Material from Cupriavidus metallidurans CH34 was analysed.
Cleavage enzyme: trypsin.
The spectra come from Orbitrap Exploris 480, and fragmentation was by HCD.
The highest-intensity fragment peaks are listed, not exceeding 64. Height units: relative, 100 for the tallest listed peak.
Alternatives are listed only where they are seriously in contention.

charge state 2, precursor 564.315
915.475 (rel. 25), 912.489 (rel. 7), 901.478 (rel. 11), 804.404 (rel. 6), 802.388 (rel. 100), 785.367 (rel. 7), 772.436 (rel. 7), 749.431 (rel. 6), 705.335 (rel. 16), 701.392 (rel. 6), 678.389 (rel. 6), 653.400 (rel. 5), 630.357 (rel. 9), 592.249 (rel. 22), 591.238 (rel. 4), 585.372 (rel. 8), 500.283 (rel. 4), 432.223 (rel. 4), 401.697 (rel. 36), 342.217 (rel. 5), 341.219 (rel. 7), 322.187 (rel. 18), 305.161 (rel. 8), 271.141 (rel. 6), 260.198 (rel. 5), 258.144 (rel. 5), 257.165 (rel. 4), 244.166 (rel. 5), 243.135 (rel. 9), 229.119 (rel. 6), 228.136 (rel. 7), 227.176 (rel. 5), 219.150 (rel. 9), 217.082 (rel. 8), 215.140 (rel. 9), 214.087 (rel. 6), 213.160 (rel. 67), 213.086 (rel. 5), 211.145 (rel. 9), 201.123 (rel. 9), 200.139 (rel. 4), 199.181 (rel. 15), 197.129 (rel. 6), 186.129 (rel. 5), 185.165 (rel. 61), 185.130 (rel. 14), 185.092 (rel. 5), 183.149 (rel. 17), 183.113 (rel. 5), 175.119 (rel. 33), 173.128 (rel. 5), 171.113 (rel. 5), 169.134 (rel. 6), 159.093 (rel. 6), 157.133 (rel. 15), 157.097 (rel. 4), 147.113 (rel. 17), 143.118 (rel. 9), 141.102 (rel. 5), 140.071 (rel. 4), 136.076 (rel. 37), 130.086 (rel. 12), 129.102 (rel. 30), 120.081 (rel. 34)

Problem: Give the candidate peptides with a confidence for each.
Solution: VLLPLC[Carbamidomethyl]QER (0.99)

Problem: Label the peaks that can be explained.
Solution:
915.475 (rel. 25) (y(7)), 912.489 (rel. 7) (unassigned), 901.478 (rel. 11) (unassigned), 804.404 (rel. 6) (unassigned), 802.388 (rel. 100) (y(6)), 785.367 (rel. 7) (y(6)-NH3), 772.436 (rel. 7) (unassigned), 749.431 (rel. 6) (unassigned), 705.335 (rel. 16) (y(5)), 701.392 (rel. 6) (unassigned), 678.389 (rel. 6) (unassigned), 653.400 (rel. 5) (unassigned), 630.357 (rel. 9) (unassigned), 592.249 (rel. 22) (y(4)), 591.238 (rel. 4) (unassigned), 585.372 (rel. 8) (unassigned), 500.283 (rel. 4) (unassigned), 432.223 (rel. 4) (y(3)), 401.697 (rel. 36) (y(6)++), 342.217 (rel. 5) (unassigned), 341.219 (rel. 7) (unassigned), 322.187 (rel. 18) (unassigned), 305.161 (rel. 8) (unassigned), 271.141 (rel. 6) (unassigned), 260.198 (rel. 5) (unassigned), 258.144 (rel. 5) (unassigned), 257.165 (rel. 4) (unassigned), 244.166 (rel. 5) (unassigned), 243.135 (rel. 9) (unassigned), 229.119 (rel. 6) (unassigned), 228.136 (rel. 7) (unassigned), 227.176 (rel. 5) (unassigned), 219.150 (rel. 9) (unassigned), 217.082 (rel. 8) (unassigned), 215.140 (rel. 9) (unassigned), 214.087 (rel. 6) (unassigned), 213.160 (rel. 67) (b(2)), 213.086 (rel. 5) (unassigned), 211.145 (rel. 9) (internal-LP), 201.123 (rel. 9) (unassigned), 200.139 (rel. 4) (unassigned), 199.181 (rel. 15) (unassigned), 197.129 (rel. 6) (unassigned), 186.129 (rel. 5) (unassigned), 185.165 (rel. 61) (a(2)), 185.130 (rel. 14) (unassigned), 185.092 (rel. 5) (unassigned), 183.149 (rel. 17) (internal-LP-CO), 183.113 (rel. 5) (unassigned), 175.119 (rel. 33) (y(1)), 173.128 (rel. 5) (unassigned), 171.113 (rel. 5) (unassigned), 169.134 (rel. 6) (unassigned), 159.093 (rel. 6) (unassigned), 157.133 (rel. 15) (unassigned), 157.097 (rel. 4) (unassigned), 147.113 (rel. 17) (unassigned), 143.118 (rel. 9) (unassigned), 141.102 (rel. 5) (unassigned), 140.071 (rel. 4) (unassigned), 136.076 (rel. 37) (unassigned), 130.086 (rel. 12) (unassigned), 129.102 (rel. 30) (unassigned), 120.081 (rel. 34) (unassigned)
Probable second peptide in the scan: LLEAAGVELGR [z=2] - b(2) 227.176, y(6) 630.357, y(7) 701.392, y(8) 772.436, y(9) 901.478